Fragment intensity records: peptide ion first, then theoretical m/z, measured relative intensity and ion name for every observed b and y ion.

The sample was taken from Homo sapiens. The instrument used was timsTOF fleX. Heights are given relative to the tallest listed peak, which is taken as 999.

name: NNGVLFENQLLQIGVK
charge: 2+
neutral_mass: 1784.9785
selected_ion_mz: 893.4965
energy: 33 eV
moz: [303.203, 385.183, 416.287, 498.267, 544.345, 645.336, 657.429, 770.513, 774.378, 888.421, 1012.615, 1129.564, 1141.658, 1288.726, 1401.810, 1483.790, 1540.812, 1557.900]
intensity: [592, 731, 611, 980, 268, 185, 759, 999, 314, 435, 361, 194, 472, 231, 916, 407, 185, 740]
assignment: ["y3", "b4", "y4", "b5", "y5", "b6", "y6", "y7", "b7", "b8", "y9", "b10", "y10", "y11", "y12", "b13", "b14", "y14"]

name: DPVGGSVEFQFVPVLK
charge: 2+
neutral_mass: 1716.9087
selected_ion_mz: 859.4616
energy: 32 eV
moz: [213.087, 260.197, 369.177, 426.198, 456.318, 513.230, 555.386, 612.299, 702.455, 741.341, 830.513, 888.410, 977.582, 1016.468, 1106.625, 1262.605, 1349.746, 1406.768, 1458.726, 1571.810]
intensity: [586, 436, 383, 488, 668, 646, 68, 999, 503, 511, 376, 158, 323, 330, 150, 368, 481, 75, 503, 330]
assignment: ["b2", "y2", "b4", "b5", "y4", "b6", "y5", "b7", "y6", "b8", "y7", "b9", "y8", "b10", "y9", "b12", "y12", "y13", "b14", "b15"]

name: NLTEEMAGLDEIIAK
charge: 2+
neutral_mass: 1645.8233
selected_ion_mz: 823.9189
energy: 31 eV
moz: [218.150, 228.134, 331.234, 444.318, 458.225, 587.267, 688.388, 718.308, 789.345, 801.472, 858.493, 929.530, 959.450, 1060.571, 1189.613, 1203.520, 1318.656, 1429.688, 1500.725]
intensity: [628, 474, 999, 640, 500, 538, 333, 154, 986, 704, 589, 589, 512, 397, 346, 935, 653, 115, 563]
assignment: ["y2", "b2", "y3", "y4", "b4", "b5", "y6", "b6", "b7", "y7", "y8", "y9", "b9", "y10", "y11", "b11", "y12", "b13", "b14"]

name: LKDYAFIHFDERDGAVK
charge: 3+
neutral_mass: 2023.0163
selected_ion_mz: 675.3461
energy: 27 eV
moz: [357.213, 387.709, 489.267, 520.277, 587.286, 591.314, 643.828, 738.382, 752.881, 774.410, 825.899, 834.412, 851.466, 889.437, 891.926, 955.973, 1036.506]
intensity: [427, 370, 475, 500, 604, 330, 709, 169, 677, 387, 491, 612, 419, 362, 999, 701, 322]
assignment: ["b3", "y7²⁺", "y5", "b4", "y10²⁺", "b5", "y11²⁺", "b6", "y13²⁺", "y7", "b13²⁺", "y14²⁺", "b7", "y8", "y15²⁺", "y16²⁺", "y9"]

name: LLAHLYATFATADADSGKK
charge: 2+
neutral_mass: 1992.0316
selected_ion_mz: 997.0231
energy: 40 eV
moz: [435.271, 548.355, 711.419, 782.456, 883.504, 1110.543, 1388.721]
intensity: [915, 619, 520, 999, 689, 549, 549]
assignment: ["b4", "b5", "b6", "b7", "b8", "y11", "b13"]